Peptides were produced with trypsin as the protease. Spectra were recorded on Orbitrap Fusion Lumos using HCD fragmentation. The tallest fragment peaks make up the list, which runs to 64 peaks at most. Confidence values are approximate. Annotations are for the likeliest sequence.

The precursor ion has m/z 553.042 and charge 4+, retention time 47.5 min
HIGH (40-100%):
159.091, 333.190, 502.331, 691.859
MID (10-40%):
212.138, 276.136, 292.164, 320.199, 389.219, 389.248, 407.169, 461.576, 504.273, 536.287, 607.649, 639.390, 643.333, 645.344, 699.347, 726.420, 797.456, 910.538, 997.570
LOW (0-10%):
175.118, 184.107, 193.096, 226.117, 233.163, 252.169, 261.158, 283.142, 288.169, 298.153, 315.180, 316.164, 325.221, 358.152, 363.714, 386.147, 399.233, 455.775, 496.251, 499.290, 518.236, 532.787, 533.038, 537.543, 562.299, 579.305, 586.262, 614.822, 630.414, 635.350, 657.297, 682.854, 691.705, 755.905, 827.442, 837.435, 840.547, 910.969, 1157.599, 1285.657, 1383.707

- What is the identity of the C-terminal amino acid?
  R, arginine.

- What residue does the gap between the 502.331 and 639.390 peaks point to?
  Gap: 137.059 | Match: histidine (H) | Residue mass: 137.059

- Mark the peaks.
  175.118 (y1+), 389.248 (y3+), 502.331 (y4+), 639.390 (y5+), 320.199 (y5++), 726.420 (y6+), 363.714 (y6++), 797.456 (y7+), 399.233 (y7++), 910.538 (y8+), 455.775 (y8++), 997.570 (y9+), 499.290 (y9++), 1157.599 (y10+), 579.305 (y10++), 614.822 (y11++), 1285.657 (y12+), 643.333 (y12++), 691.859 (y13++), 461.576 (y13+++), 755.905 (y14++), 504.273 (y14+++), 837.435 (y15++), 645.344 (y17+++), 276.136 (b2+), 389.219 (b3+), 536.287 (b4+), 699.347 (b5+), 827.442 (b6+), 682.854 (y13-H2O++), 212.138 (b2-CH4SO+), 325.221 (b3-CH4SO+), 635.350 (b5-CH4SO+), 226.117 (PGA internal), 233.163 (LF-CO internal), 261.158 (LF internal), 292.164 (YK internal), 386.147 (PGAC(cam) internal), 586.262 (PGAC(cam)SL internal)

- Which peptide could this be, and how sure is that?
  1) M(ox)KLFYKPGAC(cam)SLASHITLR (0.99)

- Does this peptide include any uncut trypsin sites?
  1 altogether: after K2.

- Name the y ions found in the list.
  y1, y3, y4, y5, y6, y7, y8, y9, y10, y11, y12, y13, y14, y15 and y17.

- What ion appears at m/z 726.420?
  m/z 726.420: y6+, the last 6 residues (SHITLR), charge 1+.